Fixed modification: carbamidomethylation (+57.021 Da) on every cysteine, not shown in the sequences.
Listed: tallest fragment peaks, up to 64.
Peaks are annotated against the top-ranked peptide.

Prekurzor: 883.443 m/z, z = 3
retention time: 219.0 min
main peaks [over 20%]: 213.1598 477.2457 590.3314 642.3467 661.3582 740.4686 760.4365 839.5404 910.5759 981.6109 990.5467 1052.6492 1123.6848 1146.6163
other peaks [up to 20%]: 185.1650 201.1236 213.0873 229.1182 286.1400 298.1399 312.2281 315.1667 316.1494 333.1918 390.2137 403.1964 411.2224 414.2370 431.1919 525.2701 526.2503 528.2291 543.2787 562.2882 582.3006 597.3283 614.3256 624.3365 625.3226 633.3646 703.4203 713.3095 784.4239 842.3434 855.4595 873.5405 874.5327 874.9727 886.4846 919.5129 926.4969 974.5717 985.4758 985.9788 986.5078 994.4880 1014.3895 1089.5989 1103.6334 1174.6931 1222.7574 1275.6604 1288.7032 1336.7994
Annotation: 760.4365 -> y7 | 1146.6163 -> y11 | 590.3314 -> y5 | 661.3582 -> b6 | 477.2457 -> y4 | 213.1598 -> b2 | 1275.6604 -> y12 | 185.1650 -> a2 | 974.5717 -> y9 | 994.4880 -> y19^2+ | 390.2137 -> y3 | 633.3646 -> a6 | 528.2291 -> internal PDLSD | 1089.5989 -> y10 | 986.5078 -> b9 | 985.9788 -> y19-NH3^2+ | 703.4203 -> y6 | 312.2281 -> b3 | 286.1400 -> internal VEG | 985.4758 -> y19-H2O^2+ | 333.1918 -> y2
First choice: LVVEGYPDLSDGQEGDTIGILSGWK (confidence 99%)
Mods: none
Formula: C118H182N28O41
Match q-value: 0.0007
Precursor neutral mass: 2647.307 Da
Probable second peptide in the scan: VESLNVAAAAVPLLLER [z=2] - 229.1182 -> b2 | 316.1494 -> b3 | 543.2787 -> b5 | 642.3467 -> b6 | 740.4686 -> y6 | 784.4239 -> b8 | 839.5404 -> y7 | 855.4595 -> b9 | 910.5759 -> y8 | 926.4969 -> b10 | 981.6109 -> y9 | 1052.6492 -> y10 | 1123.6848 -> y11 | 1222.7574 -> y12 | 1336.7994 -> y13

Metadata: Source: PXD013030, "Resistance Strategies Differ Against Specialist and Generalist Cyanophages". The digestion used trypsin. The instrument in this experiment was Q Exactive; ions were fragmented by HCD.